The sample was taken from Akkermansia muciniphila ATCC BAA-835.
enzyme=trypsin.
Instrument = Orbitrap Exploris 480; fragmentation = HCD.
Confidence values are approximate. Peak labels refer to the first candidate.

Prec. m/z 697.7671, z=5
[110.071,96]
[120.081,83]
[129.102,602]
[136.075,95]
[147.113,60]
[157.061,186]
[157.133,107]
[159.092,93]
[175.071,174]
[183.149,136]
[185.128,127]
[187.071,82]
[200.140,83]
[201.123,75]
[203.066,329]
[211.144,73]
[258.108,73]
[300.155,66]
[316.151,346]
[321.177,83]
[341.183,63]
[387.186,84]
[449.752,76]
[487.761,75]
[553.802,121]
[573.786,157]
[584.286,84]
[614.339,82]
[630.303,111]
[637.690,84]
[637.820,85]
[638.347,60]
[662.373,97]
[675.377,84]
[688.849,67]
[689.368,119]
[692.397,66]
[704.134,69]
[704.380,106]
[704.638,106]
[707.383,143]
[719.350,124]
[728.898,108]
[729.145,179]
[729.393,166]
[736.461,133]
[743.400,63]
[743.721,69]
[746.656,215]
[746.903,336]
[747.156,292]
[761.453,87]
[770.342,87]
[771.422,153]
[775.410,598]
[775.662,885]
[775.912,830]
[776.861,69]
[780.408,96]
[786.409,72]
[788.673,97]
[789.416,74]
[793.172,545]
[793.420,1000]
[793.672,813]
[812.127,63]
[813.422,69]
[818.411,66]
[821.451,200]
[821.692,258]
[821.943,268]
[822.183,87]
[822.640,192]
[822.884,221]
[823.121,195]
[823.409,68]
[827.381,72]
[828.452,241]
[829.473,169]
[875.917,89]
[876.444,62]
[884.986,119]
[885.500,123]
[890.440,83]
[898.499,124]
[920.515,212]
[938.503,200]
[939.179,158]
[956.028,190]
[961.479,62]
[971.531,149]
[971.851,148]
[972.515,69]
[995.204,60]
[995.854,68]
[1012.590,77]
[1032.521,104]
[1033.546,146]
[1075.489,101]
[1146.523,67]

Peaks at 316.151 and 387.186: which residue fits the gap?
The gap is 71.035, which matches alanine (A), residue mass 71.037.

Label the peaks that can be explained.
y1 +K at 147.113, y3 +SS at 321.177, y6 +IEV at 662.373, y7 +V at 761.453, y8 +H at 898.499, y8 2+ at 449.752, y10 2+ +HA at 553.802, y13 2+ +VAH at 707.383, y14 2+ +K at 771.422, y15 2+ +N at 828.452, y16 2+ +L at 884.986, y17 2+ +A at 920.515, y18 2+ +A at 956.028, y18 3+ at 637.690, y19 2+ +L at 1012.590, y19 3+ at 675.377, y26 3+ at 938.503, y27 3+ +V at 971.531, y28 3+ +A at 995.204, y29 3+ +D at 1033.546, b2 +SD at 203.066, b3 +L at 316.151, b4 +A at 387.186, b16 2+ at 823.409, y1-H2O at 129.102, a2 at 175.071, int(ADA) at 258.108, int(DLA) at 300.155, Imm-H at 110.071, Imm-F at 120.081

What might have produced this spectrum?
{"SDLADAVDFNRDAALAALNKVAHHAHVIEVSSK": "secure"}

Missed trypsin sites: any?
Missed sites: 2, after R11 and K20.

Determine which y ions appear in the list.
y1, y3, y6, y7, y8, y10, y13, y14, y15, y16, y17, y18, y19, y26, y27, y28 and y29.